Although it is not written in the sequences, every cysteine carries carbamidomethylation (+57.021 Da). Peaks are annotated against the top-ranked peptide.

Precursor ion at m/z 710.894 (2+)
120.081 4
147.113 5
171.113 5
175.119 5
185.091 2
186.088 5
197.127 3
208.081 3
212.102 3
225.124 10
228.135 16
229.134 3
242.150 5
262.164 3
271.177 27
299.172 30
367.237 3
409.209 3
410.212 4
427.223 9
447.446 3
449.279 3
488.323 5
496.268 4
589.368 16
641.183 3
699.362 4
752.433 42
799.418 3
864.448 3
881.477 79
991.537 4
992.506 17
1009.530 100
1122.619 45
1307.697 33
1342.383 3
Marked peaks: {"171.11": "b2", "175.12": "y1", "186.09": "internal-GGA", "228.14": "b3", "242.15": "internal-LQ", "271.18": "y2-NH3", "299.17": "b4", "488.32": "y4", "496.27": "y8-H2O++", "589.37": "y5", "752.43": "y6", "864.45": "y7-NH3", "881.48": "y7", "992.51": "y8-NH3", "1009.53": "y8", "1122.62": "y9", "1307.70": "y12"}
Assignment: IGGALQEYTSLLR
ID confidence: 99%
Modifications: none; Cleavages seen: 10 of 12; Measured neutral mass: 1419.773 Da; Stretches of unproven order: S10-L12

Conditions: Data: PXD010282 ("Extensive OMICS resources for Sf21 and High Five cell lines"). The study's record names Spodoptera frugiperda and Trichoplusia ni. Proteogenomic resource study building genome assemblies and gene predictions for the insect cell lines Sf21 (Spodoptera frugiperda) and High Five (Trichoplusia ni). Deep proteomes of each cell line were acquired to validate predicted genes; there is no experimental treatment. Experimental condition: strain: High Five; material: cells; extract: tryptic peptides, high pH reversed-phase prefractionated; method: MaxQuant Andromeda peak list, HCD FTMS. Digest: trypsin. Multiply charged fragments may be listed at their singly charged m/z, since the data were charge-deconvoluted.